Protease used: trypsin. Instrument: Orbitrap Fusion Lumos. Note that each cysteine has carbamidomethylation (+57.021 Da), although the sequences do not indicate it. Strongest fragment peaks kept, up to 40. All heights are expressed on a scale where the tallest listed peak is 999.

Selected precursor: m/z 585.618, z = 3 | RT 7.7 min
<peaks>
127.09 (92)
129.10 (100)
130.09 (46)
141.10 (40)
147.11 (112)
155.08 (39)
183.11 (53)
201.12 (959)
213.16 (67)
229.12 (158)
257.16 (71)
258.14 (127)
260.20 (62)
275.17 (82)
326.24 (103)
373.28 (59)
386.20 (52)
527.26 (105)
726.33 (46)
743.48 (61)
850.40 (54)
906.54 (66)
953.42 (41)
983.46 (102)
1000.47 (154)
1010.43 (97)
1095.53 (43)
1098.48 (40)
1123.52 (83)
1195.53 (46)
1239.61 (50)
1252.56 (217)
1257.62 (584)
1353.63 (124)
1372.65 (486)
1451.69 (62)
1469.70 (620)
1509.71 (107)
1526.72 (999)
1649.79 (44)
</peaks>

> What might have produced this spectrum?
  DLGPDTRPPECIEQK | high, 99%

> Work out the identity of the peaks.
ion	m/z
y1	147.11
y2	275.17
y8	1000.47
y10	1257.62
y11	1372.65
y12	1469.70
y13	1526.72
b2	229.12
y1-H2O	129.10
y1-NH3	130.09
y2-H2O	257.16
y3-H2O	386.20
y8-NH3	983.46
y10-H2O	1239.61
y12-H2O	1451.69
y13-NH3	1509.71
a2	201.12
a3	258.14
internal-GP-CO	127.09
internal-GP	155.08

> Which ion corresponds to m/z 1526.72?
m/z 1526.72 corresponds to y13, i.e. the last 13 residues (GPDTRPPECIEQK), charge 1+.

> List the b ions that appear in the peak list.
b2.

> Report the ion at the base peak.
It is y13 at m/z 1526.72: the last 13 residues (GPDTRPPECIEQK), charge 1+.